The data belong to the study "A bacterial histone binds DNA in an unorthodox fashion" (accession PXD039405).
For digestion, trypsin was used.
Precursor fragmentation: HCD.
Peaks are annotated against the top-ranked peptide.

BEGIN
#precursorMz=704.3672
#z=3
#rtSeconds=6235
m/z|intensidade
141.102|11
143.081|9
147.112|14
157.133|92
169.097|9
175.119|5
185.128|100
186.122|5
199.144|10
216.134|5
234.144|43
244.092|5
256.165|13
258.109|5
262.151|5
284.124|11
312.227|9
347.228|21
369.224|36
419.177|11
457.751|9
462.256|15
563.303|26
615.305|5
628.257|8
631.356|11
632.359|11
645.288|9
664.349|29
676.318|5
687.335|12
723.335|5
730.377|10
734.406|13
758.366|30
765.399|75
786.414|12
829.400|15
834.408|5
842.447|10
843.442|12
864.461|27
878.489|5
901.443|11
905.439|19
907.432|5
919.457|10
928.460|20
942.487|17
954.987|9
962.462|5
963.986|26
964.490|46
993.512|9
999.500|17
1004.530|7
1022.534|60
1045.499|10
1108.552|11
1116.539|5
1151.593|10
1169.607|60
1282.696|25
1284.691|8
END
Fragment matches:
y1 +K: 147.112
y2 +S: 234.144
y3 +I: 347.228
y4 +D: 462.256
y5 +T: 563.303
y6 +T: 664.349
y7 +T: 765.399
y8 +V: 864.461
y10 +GT: 1022.534
y11 +F: 1169.607
y12 +L: 1282.696
y13(2+) +K[Carbamidomethyl]: 734.406
y15(2+) +TD: 842.447
y17(2+) +GD: 928.460
y18(2+) +A: 963.986
y19(2+) +A: 999.500
b2 +LA: 185.128
b3 +A: 256.165
b8: 829.400
b9 +L: 942.487
y2-18: 216.134
y10-18: 1004.530
y11-18: 1151.593
y17-18(2+): 919.457
y18-18(2+): 954.987
b12-18(2+): 615.305
a2: 157.133
int(AA): 143.081
int(AGD): 244.092
int(TTTD): 419.177
y18(2+) 13C: 964.490
Suggested sequence: LAAGDTDK[Carbamidomethyl]LFGTVTTTDISK (prob. 90%)
Molecular formula: C91H151N23O34
Mass error: +0.2 ppm
Share of listed intensity explained: 71%
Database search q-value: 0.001
From protein: Large ribosomal subunit protein bL9 (rplI, Q6MRP1)
Position in protein: 81-100
Order taken from the database: G4-D5, T6-D7, G11-T12